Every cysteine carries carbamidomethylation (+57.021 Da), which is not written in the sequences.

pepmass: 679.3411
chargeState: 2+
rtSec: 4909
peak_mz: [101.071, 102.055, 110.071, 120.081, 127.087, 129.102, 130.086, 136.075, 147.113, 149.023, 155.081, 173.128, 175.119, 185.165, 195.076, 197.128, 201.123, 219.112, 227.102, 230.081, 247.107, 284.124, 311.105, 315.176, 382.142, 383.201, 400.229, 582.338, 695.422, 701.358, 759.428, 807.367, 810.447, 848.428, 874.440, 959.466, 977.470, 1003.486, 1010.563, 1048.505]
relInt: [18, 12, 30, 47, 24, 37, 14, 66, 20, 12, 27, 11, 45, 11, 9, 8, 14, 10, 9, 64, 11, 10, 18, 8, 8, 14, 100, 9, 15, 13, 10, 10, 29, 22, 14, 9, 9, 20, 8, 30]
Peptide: GPESIDLINM[Oxidation]PR
Conf.: 90%
Not ruled out: none
PTMs: oxidation on M10 | Formula: C57H96N16O20S | Monoisotopic mass: 1356.6708 Da | Mass error: -2.3 ppm | Intensity explained: 23% | Bonds covered: 4 of 11 | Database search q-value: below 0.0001 | From protein: EGF-like domain-containing protein (G4VMM4) | Location: 372-383 | Species: Schistosoma mansoni | Observed mass: 1356.668 Da
Fragment ions: y1 = 175.119, y7-64 = 810.447, b2 = 155.081, a2 = 127.087, y6-64 = 695.422, y7 = 874.440, imm. E = 102.055, b3 = 284.124, y5-64 = 582.338, y9-64 = 1010.563

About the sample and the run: Source organism: Schistosoma mansoni. Recorded for this sample: material: male head; time: adult, 45 days after mouse infection; sex: male. Digestion of the proteins employed trypsin.